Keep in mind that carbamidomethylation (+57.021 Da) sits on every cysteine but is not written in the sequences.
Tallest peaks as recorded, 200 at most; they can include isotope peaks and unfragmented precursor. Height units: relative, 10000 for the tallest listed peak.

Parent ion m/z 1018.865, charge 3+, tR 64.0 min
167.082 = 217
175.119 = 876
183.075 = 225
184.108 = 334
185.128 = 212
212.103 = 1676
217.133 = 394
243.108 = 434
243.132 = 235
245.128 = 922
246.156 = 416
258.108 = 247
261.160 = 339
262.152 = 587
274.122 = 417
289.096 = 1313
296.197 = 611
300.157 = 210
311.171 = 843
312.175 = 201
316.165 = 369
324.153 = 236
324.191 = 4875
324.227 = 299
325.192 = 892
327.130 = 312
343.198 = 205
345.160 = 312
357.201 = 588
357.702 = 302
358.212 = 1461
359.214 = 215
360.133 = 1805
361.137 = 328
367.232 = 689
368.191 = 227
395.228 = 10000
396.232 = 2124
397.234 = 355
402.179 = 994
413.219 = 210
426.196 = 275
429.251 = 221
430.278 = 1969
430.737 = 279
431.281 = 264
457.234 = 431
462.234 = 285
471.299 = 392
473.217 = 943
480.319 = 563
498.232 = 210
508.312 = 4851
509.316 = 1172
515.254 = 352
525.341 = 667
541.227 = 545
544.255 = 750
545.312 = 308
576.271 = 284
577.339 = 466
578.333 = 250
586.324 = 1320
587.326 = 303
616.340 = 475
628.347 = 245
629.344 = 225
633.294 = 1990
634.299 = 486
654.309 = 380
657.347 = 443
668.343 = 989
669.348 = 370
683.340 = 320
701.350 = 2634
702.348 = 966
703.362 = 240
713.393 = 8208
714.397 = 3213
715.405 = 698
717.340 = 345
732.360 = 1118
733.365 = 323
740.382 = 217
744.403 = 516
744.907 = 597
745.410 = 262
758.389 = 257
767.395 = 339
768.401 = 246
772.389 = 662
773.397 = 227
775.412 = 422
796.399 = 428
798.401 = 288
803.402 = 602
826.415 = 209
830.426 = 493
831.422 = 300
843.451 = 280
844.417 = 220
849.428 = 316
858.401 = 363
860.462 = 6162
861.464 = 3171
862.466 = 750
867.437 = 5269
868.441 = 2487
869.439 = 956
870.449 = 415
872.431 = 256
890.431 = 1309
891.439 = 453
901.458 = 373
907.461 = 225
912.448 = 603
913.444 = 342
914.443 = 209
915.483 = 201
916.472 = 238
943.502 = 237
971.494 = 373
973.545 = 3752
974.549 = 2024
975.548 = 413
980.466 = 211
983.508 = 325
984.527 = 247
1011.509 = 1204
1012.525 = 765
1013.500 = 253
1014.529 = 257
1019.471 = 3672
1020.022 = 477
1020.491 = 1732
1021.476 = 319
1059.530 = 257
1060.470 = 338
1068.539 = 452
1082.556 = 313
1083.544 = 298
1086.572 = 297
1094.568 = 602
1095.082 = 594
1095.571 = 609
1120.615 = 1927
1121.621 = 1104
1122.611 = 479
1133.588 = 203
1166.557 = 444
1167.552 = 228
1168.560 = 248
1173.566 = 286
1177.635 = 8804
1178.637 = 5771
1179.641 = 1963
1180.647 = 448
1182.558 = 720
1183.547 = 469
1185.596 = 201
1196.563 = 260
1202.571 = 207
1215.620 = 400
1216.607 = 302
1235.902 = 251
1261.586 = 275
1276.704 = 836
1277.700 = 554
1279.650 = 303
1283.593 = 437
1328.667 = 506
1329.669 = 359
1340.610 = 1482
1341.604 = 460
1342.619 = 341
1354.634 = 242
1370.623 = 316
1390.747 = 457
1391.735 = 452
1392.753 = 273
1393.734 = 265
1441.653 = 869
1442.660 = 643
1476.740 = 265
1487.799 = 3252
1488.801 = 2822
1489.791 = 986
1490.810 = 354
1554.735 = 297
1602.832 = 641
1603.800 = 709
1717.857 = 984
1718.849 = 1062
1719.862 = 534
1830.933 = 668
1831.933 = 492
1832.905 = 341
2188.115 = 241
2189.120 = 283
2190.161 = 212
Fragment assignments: y1 175.12 | y2 246.16 | y4 430.28 | y6 616.34 | y7 713.39 | y7^2 357.20 | y8 860.46 | y8^2 430.74 | y9 973.55 | y10 1120.62 | y11 1177.64 | y12 1276.70 | y13 1390.75 | y14 1487.80 | y14^2 744.40 | y15 1602.83 | y16 1717.86 | y17 1830.93 | y20^2 1094.57 | b3 324.19 | b4 395.23 | b5 508.31 | b6 668.34 | b7 796.40 | b8 867.44 | y6-NH3^2 300.16 | y17-NH3^2 907.46 | b8-H2O 849.43 | a3 296.20 | a4 367.23 | a5 480.32 | int(PN-CO) 184.11 | int(IA) 185.13 | int(PN) 212.10 | int(PF-CO) 217.13 | int(PF) 245.13 | int(ADA) 258.11 | int(FL) 261.16 | int(LC) 274.12 | int(CQ) 289.10 | int(PNV) 311.17 | int(APF) 316.17 | int(DPN) 327.13 | int(ALC) 345.16 | int(PFL) 358.21 | int(CQA) 360.13 | int(PNVG) 368.19 | int(LCQ) 402.18 | int(DPNV) 426.20 | int(APFL) 429.25 | int(PFLL) 471.30 | int(ALCQ) 473.22 | int(PFLLD) 586.32 | int(PNVGFL) 628.35 | int(PFLLDD) 701.35 | int(PNV) isotope 312.18 | b3 isotope 325.19 | y7^2 isotope 357.70 | int(PFL) isotope 359.21 | int(CQA) isotope 361.14 | b4 isotope 396.23 | b4 2nd isotope 397.23 | y4 isotope 431.28 | b5 isotope 509.32 | int(PFLLD) isotope 587.33 | b6 isotope 669.35 | int(PFLLDD) isotope 702.35 | y7 isotope 714.40 | y7 2nd isotope 715.41 | y14^2 isotope 744.91 | y14^2 2nd isotope 745.41 | y8 isotope 861.46 | y8 2nd isotope 862.47 | b8 isotope 868.44 | b8 2nd isotope 869.44 | b8 3rd isotope 870.45 | y9 isotope 974.55 | y9 2nd isotope 975.55 | y10 isotope 1121.62 | y11 isotope 1178.64 | y11 2nd isotope 1179.64 | y11 3rd isotope 1180.65 | y12 isotope 1277.70 | y14 isotope 1488.80 | y16 isotope 1718.85 | y16 2nd isotope 1719.86 | y17 isotope 1831.93
Rank 1: [-17.0265]-QVIALCQAPFLLDDPNVGFLFPADAIAR (99%)
Molecular formula: C142H216N34O39S; Theoretical neutral mass: 3053.5685 Da; Explained intensity: 71%; Cleavages seen: 21 of 27

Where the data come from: The sample was sourced from Nicotiana benthamiana. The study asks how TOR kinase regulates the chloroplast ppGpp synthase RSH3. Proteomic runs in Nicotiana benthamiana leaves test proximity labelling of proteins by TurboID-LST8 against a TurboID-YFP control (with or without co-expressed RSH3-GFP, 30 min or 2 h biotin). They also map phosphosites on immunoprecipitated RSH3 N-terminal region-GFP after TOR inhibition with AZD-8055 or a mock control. Sample conditions: material: leaf; treatment: biotin labelling; time: 2 h; extract: streptavidin enrichment of biotinylated proteins. enzyme=trypsin. Fragmentation by HCD; spectra measured on Q Exactive.